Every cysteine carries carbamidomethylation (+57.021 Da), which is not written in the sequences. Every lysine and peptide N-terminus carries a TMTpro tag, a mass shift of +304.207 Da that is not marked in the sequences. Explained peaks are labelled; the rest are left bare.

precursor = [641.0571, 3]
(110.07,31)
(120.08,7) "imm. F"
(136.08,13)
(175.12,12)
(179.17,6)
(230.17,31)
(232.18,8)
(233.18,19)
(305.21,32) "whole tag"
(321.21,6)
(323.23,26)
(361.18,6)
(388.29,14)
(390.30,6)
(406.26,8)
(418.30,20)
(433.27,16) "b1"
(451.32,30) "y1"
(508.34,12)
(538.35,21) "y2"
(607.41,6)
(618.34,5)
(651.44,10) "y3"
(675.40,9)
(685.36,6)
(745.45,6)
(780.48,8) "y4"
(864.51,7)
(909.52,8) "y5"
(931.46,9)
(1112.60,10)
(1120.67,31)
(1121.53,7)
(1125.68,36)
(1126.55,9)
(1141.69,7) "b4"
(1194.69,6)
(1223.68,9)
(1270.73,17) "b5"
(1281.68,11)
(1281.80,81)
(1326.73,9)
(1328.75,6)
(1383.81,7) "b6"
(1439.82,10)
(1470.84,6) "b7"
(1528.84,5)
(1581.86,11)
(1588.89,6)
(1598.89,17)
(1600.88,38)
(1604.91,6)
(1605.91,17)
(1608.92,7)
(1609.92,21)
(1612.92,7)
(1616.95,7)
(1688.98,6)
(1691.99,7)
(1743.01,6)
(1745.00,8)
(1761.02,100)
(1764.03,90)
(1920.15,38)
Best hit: QFKEEISK (confidence 45%) or QFKEELSK (confidence 45%)

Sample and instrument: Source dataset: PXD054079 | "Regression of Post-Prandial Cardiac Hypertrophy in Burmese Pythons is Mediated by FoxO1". The material is from Python bivittatus. Sample details: material: heart ventricle tissue; mixed: pooled feeding timepoints (TMT multiplex). The protease used was trypsin. MS used: Q Exactive HF-X. Where isotope peaks gave a fragment's charge, it was converted to its singly charged m/z.